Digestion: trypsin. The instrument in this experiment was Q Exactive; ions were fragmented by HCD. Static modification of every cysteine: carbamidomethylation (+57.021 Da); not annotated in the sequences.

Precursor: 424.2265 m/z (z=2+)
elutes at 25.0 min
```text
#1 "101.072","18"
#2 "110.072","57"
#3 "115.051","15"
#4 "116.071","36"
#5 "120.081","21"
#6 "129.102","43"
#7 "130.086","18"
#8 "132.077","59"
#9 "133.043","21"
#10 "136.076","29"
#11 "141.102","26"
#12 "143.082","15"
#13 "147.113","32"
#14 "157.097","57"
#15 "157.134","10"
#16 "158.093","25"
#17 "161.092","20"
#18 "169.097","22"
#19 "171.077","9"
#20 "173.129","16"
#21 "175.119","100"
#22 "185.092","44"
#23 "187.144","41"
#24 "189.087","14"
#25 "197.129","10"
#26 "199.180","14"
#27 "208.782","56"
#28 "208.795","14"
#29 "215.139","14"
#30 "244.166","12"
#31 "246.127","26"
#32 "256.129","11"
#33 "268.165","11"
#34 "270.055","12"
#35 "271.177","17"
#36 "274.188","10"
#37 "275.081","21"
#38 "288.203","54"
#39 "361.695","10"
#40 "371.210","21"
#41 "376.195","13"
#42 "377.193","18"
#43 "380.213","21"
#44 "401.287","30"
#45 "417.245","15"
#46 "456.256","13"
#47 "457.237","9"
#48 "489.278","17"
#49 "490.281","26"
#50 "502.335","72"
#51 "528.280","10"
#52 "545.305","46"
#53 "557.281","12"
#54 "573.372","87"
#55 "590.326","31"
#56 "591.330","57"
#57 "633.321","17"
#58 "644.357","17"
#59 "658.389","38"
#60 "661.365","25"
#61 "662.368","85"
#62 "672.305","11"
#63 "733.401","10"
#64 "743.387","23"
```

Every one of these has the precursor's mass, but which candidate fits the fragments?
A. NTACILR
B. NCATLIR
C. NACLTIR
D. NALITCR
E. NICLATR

Option B, NCATLIR. Matches (b and y ions) = 4 for A, 7 for B, 5 for C, 3 for D and 2 for E.

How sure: 99%
Peak identities: y1 at 175.119; y2 at 288.203; y3 at 401.287; y4 at 502.335; y5 at 573.372; y6 at 733.401; b2 at 275.081; y1-NH3 at 158.093; y2-NH3 at 271.177; imm. C(cam) at 133.043